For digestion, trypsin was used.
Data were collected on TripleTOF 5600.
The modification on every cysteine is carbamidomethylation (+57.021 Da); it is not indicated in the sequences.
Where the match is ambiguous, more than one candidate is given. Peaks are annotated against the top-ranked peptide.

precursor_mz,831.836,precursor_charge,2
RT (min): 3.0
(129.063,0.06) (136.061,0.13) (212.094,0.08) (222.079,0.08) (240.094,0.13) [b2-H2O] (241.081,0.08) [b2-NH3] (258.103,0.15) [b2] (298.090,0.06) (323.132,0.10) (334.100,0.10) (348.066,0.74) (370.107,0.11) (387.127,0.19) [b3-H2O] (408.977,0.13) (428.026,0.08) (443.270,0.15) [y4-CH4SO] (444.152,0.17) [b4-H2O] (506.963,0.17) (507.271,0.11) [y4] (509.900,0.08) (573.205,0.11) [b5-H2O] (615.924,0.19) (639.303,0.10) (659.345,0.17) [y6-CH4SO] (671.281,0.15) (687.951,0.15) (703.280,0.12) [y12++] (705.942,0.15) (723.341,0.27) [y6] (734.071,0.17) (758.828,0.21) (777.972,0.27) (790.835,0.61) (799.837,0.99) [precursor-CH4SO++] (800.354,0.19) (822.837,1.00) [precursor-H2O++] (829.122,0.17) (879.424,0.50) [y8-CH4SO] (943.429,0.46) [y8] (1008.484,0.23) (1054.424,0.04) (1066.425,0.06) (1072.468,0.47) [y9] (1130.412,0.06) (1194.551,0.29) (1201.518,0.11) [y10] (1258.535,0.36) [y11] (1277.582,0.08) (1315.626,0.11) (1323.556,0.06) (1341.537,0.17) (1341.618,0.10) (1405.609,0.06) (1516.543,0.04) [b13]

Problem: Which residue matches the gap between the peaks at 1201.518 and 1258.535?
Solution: The gap equals 57.017 and corresponds to glycine (G), which has a residue mass of 57.021.

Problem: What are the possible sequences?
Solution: EQM[Oxidation]GEEGYSEM[Oxidation]GRK [0.99]

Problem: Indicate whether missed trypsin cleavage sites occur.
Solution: 1 found, after R13.